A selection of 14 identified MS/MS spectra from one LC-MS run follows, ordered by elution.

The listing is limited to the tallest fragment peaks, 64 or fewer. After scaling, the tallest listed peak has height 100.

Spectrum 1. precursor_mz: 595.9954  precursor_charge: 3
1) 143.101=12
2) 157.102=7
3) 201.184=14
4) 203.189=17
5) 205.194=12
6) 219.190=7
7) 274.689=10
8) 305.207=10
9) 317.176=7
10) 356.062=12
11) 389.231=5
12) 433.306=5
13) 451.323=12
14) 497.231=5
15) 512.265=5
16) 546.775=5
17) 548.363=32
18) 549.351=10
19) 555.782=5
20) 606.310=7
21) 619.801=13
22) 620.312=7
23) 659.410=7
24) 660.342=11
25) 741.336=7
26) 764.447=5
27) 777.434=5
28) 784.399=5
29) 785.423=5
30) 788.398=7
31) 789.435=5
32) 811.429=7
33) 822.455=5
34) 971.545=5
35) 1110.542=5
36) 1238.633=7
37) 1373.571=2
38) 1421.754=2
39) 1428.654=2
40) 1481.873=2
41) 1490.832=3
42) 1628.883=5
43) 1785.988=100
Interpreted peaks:
451.323,y1
548.363,y2
274.689,y2++
512.265,b6++
1110.542,b7
555.782,b7++
1238.633,b8
619.801,b8++
433.306,y1-H2O
659.410,y3-NH3
546.775,b7-H2O++
Shortlist:
  (+304.21)-SREQMSSQPK(+304.21): highly likely, 90%
Modified residues: an iTRAQ 8-plex tag on the N-terminus and an iTRAQ 8-plex tag on K10
Precursor mass error: -1.2 ppm
Protein: Anamorsin (CIAPIN1, Q6FI81)

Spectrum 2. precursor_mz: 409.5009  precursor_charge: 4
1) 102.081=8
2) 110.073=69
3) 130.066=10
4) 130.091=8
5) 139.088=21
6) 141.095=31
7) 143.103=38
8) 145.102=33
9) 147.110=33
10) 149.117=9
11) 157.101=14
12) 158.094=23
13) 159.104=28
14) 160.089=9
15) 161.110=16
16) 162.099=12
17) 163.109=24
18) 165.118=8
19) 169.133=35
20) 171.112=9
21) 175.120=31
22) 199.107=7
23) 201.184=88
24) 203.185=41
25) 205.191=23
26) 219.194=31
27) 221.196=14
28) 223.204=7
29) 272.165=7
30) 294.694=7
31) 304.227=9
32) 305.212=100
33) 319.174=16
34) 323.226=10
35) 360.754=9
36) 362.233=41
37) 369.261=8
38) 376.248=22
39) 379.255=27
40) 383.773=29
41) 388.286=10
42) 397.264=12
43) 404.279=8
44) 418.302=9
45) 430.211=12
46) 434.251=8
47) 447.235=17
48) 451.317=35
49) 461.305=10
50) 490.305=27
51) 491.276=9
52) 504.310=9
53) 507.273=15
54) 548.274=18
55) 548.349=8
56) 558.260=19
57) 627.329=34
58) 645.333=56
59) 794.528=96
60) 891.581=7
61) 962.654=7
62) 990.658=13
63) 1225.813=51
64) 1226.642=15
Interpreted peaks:
175.120,y1
319.174,y3
160.089,y3++
447.235,y4
548.274,y5
645.333,y6
362.233,b1
794.528,b2
891.581,b3
990.658,b4
158.094,y1-NH3
430.211,y4-NH3
627.329,y6-H2O
962.654,a4
305.212,whole tag
Shortlist:
  (+304.21)-GK(+304.21)PVPTQGSR: almost certain, 99%
Modified residues: an iTRAQ 8-plex tag on the N-terminus and an iTRAQ 8-plex tag on K2
Precursor mass error: +1.2 ppm
Protein: 2',3'-cyclic-nucleotide 3'-phosphodiesterase (CNP, P09543)

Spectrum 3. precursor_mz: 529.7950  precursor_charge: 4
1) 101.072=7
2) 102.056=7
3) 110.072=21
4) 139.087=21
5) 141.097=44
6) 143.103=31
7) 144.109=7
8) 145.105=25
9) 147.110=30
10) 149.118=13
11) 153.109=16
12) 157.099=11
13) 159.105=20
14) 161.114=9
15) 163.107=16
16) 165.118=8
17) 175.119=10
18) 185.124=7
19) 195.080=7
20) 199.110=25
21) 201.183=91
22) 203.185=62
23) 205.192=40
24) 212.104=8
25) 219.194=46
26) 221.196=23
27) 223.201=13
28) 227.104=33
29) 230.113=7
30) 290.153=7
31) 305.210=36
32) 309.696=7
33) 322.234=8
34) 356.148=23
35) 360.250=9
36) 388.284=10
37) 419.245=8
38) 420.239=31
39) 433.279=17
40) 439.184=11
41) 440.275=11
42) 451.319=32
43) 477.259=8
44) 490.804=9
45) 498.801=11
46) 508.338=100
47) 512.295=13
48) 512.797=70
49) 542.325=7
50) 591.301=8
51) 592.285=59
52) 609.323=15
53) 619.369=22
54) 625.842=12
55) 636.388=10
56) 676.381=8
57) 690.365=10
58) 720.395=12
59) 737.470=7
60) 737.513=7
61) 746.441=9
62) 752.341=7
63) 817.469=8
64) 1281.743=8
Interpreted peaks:
451.319,y1
508.338,y2
636.388,y3
420.239,b1
477.259,b2
592.285,b3
512.797,b4++
625.842,b6++
690.365,b7++
619.369,y3-NH3
101.072,immonium Q
102.056,immonium E
305.210,whole tag
Shortlist:
  (+304.21)-DGDK(+304.21)PEETQGK(+304.21): almost certain, 99%
Modified residues: an iTRAQ 8-plex tag on the N-terminus, an iTRAQ 8-plex tag on K4 and an iTRAQ 8-plex tag on K11
Precursor mass error: -3.2 ppm
Protein: Neutral alpha-glucosidase AB (GANAB, Q14697)

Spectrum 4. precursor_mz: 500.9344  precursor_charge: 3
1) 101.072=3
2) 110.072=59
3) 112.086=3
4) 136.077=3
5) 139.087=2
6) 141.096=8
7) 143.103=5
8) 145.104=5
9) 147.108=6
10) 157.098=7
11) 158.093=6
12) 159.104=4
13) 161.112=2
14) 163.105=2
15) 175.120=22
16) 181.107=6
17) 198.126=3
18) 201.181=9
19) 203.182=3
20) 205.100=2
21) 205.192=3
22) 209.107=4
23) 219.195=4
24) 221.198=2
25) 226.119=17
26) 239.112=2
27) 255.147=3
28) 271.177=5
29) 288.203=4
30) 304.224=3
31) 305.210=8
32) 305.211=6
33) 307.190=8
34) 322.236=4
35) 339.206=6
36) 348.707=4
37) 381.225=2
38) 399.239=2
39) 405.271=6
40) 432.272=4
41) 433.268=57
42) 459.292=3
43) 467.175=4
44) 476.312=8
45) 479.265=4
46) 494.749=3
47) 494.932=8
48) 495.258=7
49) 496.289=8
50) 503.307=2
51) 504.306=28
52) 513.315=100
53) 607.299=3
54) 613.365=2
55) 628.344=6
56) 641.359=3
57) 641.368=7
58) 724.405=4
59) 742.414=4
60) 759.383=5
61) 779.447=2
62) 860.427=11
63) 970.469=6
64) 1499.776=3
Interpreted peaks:
175.120,y1
288.203,y2
513.315,y4
628.344,y5
759.383,y6
860.427,y7
433.268,b1
504.306,b2
641.368,b3
742.414,b4
494.749,b6++
607.299,b8++
158.093,y1-NH3
271.177,y2-NH3
399.239,y3-NH3
496.289,y4-NH3
724.405,b4-H2O
970.469,b6-H2O
405.271,a1
476.312,a2
613.365,a3
494.932,parent-H2O+++
495.258,parent-NH3+++
226.119,internal PQ
239.112,internal HT
101.072,immonium Q
110.072,immonium H
112.086,immonium R-NH3
305.211,whole tag
Shortlist:
  (+304.21)-QAHTMDPQLR: almost certain, 99%
Modified residues: an iTRAQ 8-plex tag on the N-terminus
Precursor mass error: -0.5 ppm
Protein: Fatty acid synthase (FASN, P49327)

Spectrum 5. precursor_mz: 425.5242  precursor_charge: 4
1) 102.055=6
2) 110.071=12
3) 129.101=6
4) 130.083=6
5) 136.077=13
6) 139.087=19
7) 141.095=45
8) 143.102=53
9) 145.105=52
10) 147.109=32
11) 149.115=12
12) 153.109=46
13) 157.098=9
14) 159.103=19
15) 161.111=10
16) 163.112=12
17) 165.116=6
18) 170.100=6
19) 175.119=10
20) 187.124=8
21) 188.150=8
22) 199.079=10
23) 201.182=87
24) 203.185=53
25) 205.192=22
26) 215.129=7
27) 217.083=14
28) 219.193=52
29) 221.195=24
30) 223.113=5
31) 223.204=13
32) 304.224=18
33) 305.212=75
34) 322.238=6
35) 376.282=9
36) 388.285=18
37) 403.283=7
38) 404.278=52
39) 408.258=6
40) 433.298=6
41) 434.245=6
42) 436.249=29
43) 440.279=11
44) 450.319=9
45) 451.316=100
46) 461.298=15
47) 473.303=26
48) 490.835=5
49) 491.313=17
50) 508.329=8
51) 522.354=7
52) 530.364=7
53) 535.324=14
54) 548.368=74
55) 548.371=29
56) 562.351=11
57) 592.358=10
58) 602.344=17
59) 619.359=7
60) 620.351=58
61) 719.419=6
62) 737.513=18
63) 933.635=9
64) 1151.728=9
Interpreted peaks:
451.316,y1
548.371,y2
490.835,y3++
404.278,b1
491.313,b2
620.351,b3
719.419,b4
1151.728,b5
473.303,b2-H2O
602.344,b3-H2O
376.282,a1
592.358,a3
102.055,immonium E
305.212,whole tag
Shortlist:
  (+304.21)-VSEVK(+304.21)PK(+304.21): almost certain, 99%
Modified residues: an iTRAQ 8-plex tag on the N-terminus, an iTRAQ 8-plex tag on K5 and an iTRAQ 8-plex tag on K7
Precursor mass error: -7.7 ppm
Protein: DNA replication licensing factor MCM7 (MCM7, P33993)

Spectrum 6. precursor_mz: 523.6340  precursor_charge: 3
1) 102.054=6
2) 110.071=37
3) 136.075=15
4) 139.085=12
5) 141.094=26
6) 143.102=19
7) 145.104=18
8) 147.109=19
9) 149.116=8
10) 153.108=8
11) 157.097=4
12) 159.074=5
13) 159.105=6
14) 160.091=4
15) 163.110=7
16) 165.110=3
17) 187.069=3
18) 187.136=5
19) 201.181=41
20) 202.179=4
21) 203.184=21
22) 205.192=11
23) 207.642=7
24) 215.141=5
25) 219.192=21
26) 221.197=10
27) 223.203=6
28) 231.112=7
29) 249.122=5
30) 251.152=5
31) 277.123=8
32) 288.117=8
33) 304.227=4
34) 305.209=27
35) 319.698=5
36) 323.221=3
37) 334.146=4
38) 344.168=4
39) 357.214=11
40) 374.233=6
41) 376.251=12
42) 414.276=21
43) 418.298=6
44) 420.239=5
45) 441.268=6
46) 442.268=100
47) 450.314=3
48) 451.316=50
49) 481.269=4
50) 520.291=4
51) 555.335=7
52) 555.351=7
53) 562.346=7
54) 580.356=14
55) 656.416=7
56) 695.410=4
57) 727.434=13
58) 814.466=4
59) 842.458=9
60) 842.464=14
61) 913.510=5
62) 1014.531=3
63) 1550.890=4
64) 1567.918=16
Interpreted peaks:
451.316,y1
580.356,y2
727.434,y3
913.510,y5
1014.531,y6
442.268,b1
555.351,b2
656.416,b3
357.214,b4++
842.464,b5
562.346,y2-H2O
319.698,b3-H2O++
695.410,b4-H2O
414.276,a1
814.466,a5
288.117,internal TGE
102.054,immonium E
110.071,immonium H
305.209,whole tag
Shortlist:
  (+304.21)-HLTGEFEK(+304.21): almost certain, 99%
Modified residues: an iTRAQ 8-plex tag on the N-terminus and an iTRAQ 8-plex tag on K8
Precursor mass error: -1.1 ppm
Protein: GTP-binding nuclear protein Ran (RAN, P62826)

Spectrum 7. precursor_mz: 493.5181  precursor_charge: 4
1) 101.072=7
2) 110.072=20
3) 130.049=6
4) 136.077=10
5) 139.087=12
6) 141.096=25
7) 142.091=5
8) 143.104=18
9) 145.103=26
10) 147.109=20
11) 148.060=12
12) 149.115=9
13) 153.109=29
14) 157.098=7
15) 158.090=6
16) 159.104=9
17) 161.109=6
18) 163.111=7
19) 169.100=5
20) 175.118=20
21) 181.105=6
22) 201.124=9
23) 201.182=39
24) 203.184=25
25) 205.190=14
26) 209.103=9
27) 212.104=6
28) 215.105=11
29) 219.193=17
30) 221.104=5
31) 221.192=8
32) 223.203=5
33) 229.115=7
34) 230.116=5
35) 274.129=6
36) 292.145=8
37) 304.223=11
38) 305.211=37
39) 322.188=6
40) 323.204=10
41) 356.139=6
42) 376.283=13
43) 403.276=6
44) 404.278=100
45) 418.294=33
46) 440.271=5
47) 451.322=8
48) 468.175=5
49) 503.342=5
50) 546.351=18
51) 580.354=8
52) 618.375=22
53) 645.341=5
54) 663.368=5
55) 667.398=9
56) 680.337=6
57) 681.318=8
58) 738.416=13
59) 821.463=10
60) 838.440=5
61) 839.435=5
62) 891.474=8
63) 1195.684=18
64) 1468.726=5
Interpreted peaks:
148.060,y1
580.354,y2
667.398,y3
738.416,y4
1468.726,y10
404.278,b1
503.342,b2
618.375,b3
130.049,y1-H2O
821.463,y5-CH4SO
376.283,a1
356.139,internal M(+15.99)AH
110.072,immonium H
305.211,whole tag
Shortlist:
  (+304.21)-VVDLM(+15.99)AHM(+15.99)ASK(+304.21)E: almost certain, 98%
Modified residues: an iTRAQ 8-plex tag on the N-terminus, oxidation on M5, oxidation on M8 and an iTRAQ 8-plex tag on K11
Precursor mass error: +0.3 ppm
Protein: Glyceraldehyde-3-phosphate dehydrogenase (GAPDH, P04406)

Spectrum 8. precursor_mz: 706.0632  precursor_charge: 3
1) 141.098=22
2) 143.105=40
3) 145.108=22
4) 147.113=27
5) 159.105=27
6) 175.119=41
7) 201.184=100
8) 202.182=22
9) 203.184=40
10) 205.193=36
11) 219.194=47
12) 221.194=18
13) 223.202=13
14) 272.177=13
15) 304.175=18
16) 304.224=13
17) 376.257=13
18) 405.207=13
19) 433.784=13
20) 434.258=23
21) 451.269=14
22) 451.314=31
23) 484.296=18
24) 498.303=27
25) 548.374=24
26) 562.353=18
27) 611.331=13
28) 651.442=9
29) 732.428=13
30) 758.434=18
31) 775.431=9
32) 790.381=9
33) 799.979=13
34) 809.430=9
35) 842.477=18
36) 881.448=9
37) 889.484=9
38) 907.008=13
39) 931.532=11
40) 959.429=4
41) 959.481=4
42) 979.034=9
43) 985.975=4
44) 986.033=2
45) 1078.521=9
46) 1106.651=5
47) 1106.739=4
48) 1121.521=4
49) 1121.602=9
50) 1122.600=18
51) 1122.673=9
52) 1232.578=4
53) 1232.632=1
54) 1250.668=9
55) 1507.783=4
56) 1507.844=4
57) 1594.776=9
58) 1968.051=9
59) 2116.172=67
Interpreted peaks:
175.119,y1
405.207,y3
732.428,y6
1121.602,y9
434.258,b1
433.784,b2++
498.303,b3++
907.008,b10++
1232.632,y10-H2O
2116.172,parent
Shortlist:
  (+304.21)-EK(+304.21)EPEYTLLTER: highly likely, 90%
Modified residues: an iTRAQ 8-plex tag on the N-terminus and an iTRAQ 8-plex tag on K2
Precursor mass error: +0.2 ppm
Protein: Double-stranded RNA-binding protein Staufen homolog 1 (STAU1, O95793)

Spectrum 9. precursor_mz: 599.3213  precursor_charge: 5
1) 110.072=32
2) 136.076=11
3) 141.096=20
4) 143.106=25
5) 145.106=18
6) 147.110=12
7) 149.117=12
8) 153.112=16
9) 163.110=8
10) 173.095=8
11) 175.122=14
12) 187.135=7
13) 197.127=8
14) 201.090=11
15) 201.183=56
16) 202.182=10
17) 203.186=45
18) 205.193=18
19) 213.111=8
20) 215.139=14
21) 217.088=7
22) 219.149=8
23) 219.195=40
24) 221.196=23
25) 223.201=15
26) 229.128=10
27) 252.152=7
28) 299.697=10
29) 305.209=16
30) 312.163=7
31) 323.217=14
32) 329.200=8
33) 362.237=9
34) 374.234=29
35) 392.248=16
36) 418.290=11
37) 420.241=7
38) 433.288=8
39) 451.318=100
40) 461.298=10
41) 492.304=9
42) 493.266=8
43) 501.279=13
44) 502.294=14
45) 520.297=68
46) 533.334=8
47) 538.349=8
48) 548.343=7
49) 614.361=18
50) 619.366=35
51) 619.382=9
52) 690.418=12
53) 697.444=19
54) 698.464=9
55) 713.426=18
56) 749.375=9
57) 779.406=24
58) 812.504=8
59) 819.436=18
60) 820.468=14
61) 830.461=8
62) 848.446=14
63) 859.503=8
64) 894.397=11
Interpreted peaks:
451.318,y1
299.697,y2++
697.444,y3
392.248,b1
520.297,b2
619.366,b3
690.418,b4
819.436,b5
461.298,y5-H2O++
502.294,b2-H2O
492.304,a2
305.209,whole tag
Shortlist:
  (+304.21)-SQVAELNDDDK(+304.21)DDEIVFK(+304.21): highly likely, 90%
Modified residues: an iTRAQ 8-plex tag on the N-terminus, an iTRAQ 8-plex tag on K11 and an iTRAQ 8-plex tag on K18
Precursor mass error: -3.5 ppm
Protein: MKI67 FHA domain-interacting nucleolar phosphoprotein (NIFK, Q9BYG3)

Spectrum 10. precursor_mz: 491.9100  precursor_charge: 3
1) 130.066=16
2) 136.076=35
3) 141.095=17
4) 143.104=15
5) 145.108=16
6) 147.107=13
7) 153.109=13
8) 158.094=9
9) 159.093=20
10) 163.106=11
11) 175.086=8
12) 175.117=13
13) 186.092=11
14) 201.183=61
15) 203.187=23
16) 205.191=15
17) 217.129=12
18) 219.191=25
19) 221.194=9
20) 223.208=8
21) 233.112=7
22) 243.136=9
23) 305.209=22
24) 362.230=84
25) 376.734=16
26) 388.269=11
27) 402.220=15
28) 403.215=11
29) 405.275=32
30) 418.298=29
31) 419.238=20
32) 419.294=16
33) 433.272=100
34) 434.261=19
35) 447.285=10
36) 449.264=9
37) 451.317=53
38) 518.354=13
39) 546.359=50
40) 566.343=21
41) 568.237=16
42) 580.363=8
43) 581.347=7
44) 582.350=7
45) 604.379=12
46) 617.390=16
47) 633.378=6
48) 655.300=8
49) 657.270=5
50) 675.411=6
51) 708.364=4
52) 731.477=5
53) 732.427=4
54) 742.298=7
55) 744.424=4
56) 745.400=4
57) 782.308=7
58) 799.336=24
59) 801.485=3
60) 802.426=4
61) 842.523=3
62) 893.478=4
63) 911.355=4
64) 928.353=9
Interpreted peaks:
175.117,y1
419.238,y3
568.237,y4
742.298,y6
799.336,y7
928.353,y8
362.230,b1
433.272,b2
546.359,b3
675.411,b4
732.427,b5
158.094,y1-NH3
402.220,y3-NH3
782.308,y7-NH3
911.355,y8-NH3
405.275,a2
518.354,a3
Shortlist:
  (+304.21)-GALEGSSC(+45.99)PFR: almost certain, 99%
Modified residues: an iTRAQ 8-plex tag on the N-terminus and methylthio (MMTS) blocking on C8
Precursor mass error: +1.6 ppm
Protein: Heme oxygenase 2 (HMOX2, P30519)

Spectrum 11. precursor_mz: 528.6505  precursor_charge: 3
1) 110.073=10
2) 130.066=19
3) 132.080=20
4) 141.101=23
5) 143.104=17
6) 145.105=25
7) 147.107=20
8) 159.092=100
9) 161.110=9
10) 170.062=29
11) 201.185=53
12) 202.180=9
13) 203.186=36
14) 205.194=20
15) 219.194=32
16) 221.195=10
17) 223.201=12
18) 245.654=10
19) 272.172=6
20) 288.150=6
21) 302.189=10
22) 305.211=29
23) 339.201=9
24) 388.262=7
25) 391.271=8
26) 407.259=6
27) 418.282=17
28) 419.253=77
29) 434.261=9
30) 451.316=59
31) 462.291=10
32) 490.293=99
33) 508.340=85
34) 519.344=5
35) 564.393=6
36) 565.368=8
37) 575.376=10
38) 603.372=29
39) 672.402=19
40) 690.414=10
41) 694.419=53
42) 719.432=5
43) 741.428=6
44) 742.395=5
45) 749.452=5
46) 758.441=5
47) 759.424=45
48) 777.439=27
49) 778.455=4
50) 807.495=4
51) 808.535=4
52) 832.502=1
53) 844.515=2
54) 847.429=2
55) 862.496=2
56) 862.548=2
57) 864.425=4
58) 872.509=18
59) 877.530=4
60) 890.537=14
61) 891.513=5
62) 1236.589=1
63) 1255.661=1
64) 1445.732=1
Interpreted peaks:
451.316,y1
508.340,y2
694.419,y3
807.495,y4
419.253,b1
490.293,b2
603.372,b3
690.414,b4
777.439,b5
890.537,b6
339.201,y3-NH3++
672.402,b4-H2O
759.424,b5-H2O
872.509,b6-H2O
462.291,a2
575.376,a3
159.092,immonium W
305.211,whole tag
Shortlist:
  (+304.21)-NALSSLWGK(+304.21): almost certain, 99%
Modified residues: an iTRAQ 8-plex tag on the N-terminus and an iTRAQ 8-plex tag on K9
Precursor mass error: +0.3 ppm
Protein: Eukaryotic translation initiation factor 3 subunit E (EIF3E, P60228)

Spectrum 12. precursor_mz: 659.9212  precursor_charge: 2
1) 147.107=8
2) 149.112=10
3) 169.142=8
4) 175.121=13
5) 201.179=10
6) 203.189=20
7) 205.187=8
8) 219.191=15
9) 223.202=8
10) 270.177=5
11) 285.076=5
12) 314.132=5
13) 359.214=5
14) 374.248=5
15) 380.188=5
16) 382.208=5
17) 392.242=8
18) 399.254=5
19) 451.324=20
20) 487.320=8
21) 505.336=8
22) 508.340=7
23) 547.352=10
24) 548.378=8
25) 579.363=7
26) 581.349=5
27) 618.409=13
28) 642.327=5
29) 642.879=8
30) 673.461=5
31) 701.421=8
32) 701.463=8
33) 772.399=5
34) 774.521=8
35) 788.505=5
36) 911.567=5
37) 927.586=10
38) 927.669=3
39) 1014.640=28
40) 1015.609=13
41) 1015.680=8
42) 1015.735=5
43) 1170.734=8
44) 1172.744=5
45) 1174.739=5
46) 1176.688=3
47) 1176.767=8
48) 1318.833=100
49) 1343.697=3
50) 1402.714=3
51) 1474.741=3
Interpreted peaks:
175.121,y1
701.421,y6
927.586,y8
392.242,b1
505.336,b2
618.409,b3
399.254,y7-NH3++
487.320,b2-H2O
1318.833,parent
Shortlist:
  (+304.21)-SLILTALQR: highly likely, 90%
Modified residues: an iTRAQ 8-plex tag on the N-terminus
Precursor mass error: -0.6 ppm
Protein: Importin-4 (IPO4, Q8TEX9)

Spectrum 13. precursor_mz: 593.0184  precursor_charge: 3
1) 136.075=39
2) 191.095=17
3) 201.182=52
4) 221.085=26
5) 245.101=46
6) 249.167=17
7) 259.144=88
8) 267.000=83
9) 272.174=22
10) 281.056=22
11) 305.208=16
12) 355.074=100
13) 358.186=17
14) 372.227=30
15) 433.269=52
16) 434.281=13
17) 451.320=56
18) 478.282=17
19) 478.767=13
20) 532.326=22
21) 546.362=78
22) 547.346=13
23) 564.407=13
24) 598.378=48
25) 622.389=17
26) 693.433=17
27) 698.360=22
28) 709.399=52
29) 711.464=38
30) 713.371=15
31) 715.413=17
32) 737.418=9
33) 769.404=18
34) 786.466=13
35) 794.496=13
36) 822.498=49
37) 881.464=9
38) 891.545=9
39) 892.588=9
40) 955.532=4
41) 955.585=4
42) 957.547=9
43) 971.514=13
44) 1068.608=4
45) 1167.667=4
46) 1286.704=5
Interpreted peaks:
451.320,y1
598.378,y2
711.464,y3
478.282,y5++
433.269,b1
546.362,b2
822.498,b4
434.281,y1-NH3
136.075,immonium Y
Shortlist:
  (+304.21)-QLYLPM(+15.99)LFK(+304.21): almost certain, 99%
Modified residues: an iTRAQ 8-plex tag on the N-terminus, oxidation on M6 and an iTRAQ 8-plex tag on K9
Precursor mass error: -7.6 ppm
Protein: Exportin-1 (XPO1, O14980)

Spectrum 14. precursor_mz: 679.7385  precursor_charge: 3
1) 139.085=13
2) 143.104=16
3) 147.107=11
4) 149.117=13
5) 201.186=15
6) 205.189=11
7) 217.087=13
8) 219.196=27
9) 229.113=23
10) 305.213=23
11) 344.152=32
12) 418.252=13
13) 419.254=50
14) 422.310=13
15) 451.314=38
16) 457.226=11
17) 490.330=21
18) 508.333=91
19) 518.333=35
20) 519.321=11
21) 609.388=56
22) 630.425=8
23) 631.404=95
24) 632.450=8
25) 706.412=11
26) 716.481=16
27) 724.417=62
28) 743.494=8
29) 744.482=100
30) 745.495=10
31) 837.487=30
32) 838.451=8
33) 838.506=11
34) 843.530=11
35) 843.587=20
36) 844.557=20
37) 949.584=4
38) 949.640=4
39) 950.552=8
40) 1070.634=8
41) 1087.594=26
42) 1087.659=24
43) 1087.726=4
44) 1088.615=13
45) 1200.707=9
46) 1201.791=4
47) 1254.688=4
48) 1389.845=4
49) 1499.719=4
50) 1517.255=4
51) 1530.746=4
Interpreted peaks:
451.314,y1
508.333,y2
609.388,y3
724.417,y4
837.487,y5
419.254,b1
518.333,b2
631.404,b3
744.482,b4
1200.707,b8
706.412,y4-H2O
490.330,a2
457.226,internal IVED
305.213,whole tag
Shortlist:
  (+304.21)-NVLIVEDIIDTGK(+304.21): almost certain, 99%
Modified residues: an iTRAQ 8-plex tag on the N-terminus and an iTRAQ 8-plex tag on K13
Precursor mass error: -2.1 ppm
Protein: Hypoxanthine-guanine phosphoribosyltransferase (HPRT1, P00492)

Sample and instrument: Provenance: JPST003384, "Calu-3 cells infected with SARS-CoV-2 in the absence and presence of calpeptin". Organism of origin: Homo sapiens. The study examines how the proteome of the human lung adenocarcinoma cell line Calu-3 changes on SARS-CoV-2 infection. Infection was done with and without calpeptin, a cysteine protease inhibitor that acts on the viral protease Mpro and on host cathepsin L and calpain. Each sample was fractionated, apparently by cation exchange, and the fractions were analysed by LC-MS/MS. Conditions of this sample: strain: Calu-3; material: cells. The proteins were cleaved with trypsin. Mass spectrometer: TripleTOF 5600.